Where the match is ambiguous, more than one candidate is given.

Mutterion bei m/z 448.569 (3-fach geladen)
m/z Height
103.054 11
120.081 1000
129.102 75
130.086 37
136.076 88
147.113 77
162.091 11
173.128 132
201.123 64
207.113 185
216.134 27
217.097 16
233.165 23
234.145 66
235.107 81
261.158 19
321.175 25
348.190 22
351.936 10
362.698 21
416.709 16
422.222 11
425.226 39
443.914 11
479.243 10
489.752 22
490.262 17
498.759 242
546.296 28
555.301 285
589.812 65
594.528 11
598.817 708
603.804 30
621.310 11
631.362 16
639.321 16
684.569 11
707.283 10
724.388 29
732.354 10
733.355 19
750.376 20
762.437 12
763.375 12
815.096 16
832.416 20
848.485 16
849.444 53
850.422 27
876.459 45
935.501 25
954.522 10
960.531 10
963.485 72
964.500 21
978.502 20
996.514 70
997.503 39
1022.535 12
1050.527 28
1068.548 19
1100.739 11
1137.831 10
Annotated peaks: [(147.11, "y1 +K"), (234.15, "y2 +S"), (321.18, "y3 +S"), (422.22, "y4 +T"), (479.24, "y5 +G"), (750.38, "y7 +RD"), (849.44, "y8 +V"), (425.23, "y8++"), (996.51, "y9 +F"), (498.76, "y9++"), (555.30, "y10++ +L"), (598.82, "y11++ +S"), (235.11, "b2 +FS"), (348.19, "b3 +L"), (129.10, "y1-H2O"), (130.09, "y1-NH3"), (216.13, "y2-H2O"), (732.35, "y7-H2O"), (733.36, "y7-NH3"), (832.42, "y8-NH3"), (416.71, "y8-NH3++"), (978.50, "y9-H2O"), (489.75, "y9-H2O++"), (546.30, "y10-H2O++"), (589.81, "y11-H2O++"), (217.10, "b2-H2O"), (207.11, "a2"), (173.13, "internal SL-CO"), (201.12, "internal SL"), (233.17, "internal LF-CO"), (261.16, "internal LF"), (120.08, "Imm-F")]
Putative IDs:
1. FSLFVRDGTSSK - secure
PTMs: none
Formula: C60H94N16O19
Monoisotopic mass: 1342.6881 Da
Share of listed intensity explained: 83%
Bond coverage: 10 of 11

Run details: Origin (species): Homo sapiens. The sample was digested using trypsin. The method of fragmentation was HCD.